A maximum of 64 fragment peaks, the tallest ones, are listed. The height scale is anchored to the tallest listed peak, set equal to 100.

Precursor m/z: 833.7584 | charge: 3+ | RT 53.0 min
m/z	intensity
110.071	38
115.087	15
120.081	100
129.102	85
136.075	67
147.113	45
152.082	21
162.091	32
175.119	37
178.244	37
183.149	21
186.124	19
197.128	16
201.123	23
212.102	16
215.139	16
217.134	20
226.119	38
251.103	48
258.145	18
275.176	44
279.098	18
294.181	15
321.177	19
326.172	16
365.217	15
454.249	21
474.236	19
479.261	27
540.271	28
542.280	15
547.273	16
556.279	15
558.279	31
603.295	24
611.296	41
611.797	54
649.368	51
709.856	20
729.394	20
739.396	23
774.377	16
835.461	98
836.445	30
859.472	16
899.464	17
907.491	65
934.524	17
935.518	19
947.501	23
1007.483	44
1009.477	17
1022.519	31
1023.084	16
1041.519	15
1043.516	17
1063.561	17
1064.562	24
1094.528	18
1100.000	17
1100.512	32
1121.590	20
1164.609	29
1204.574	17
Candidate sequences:
- [Carbamyl]-HLGAHPFSGFQLTEVWGLNFAK, probability 0.40
- [Carbamyl]-HLGAHPFSGFQITEVWGLNFAK, probability 0.40
The sequence fits with Ile and with Leu.
Observed mass: 2498.253 Da
Peaks accounted for, taking the likeliest candidate:
110.071	38	immonium H
115.087	15	?
120.081	100	immonium F
129.102	85	y1-H2O
136.075	67	?
147.113	45	y1
152.082	21	?
162.091	32	?
175.119	37	?
178.244	37	?
183.149	21	?
186.124	19	?
197.128	16	?
201.123	23	y2-NH3
212.102	16	?
215.139	16	?
217.134	20	?
226.119	38	?
251.103	48	?
258.145	18	?
275.176	44	?
279.098	18	?
294.181	15	?
321.177	19	?
326.172	16	?
365.217	15	y3
454.249	21	?
474.236	19	b9²⁺
479.261	27	y4
540.271	28	?
542.280	15	?
547.273	16	?
556.279	15	?
558.279	31	?
603.295	24	?
611.296	41	?
611.797	54	b11²⁺
649.368	51	y6
709.856	20	b13-H2O²⁺
729.394	20	?
739.396	23	?
774.377	16	b14-H2O²⁺
835.461	98	y7
836.445	30	?
859.472	16	?
899.464	17	?
907.491	65	?
934.524	17	y8
935.518	19	?
947.501	23	?
1007.483	44	?
1009.477	17	?
1022.519	31	?
1023.084	16	?
1041.519	15	?
1043.516	17	?
1063.561	17	y9
1064.562	24	?
1094.528	18	b10
1100.000	17	?
1100.512	32	?
1121.590	20	?
1164.609	29	y10
1204.574	17	b11-H2O

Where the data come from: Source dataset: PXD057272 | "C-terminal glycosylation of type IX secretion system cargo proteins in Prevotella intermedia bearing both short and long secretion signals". Source organism: Prevotella intermedia ATCC 25611 = DSM 20706. Peptides were produced with trypsin as the protease. The data come from Orbitrap Fusion Lumos.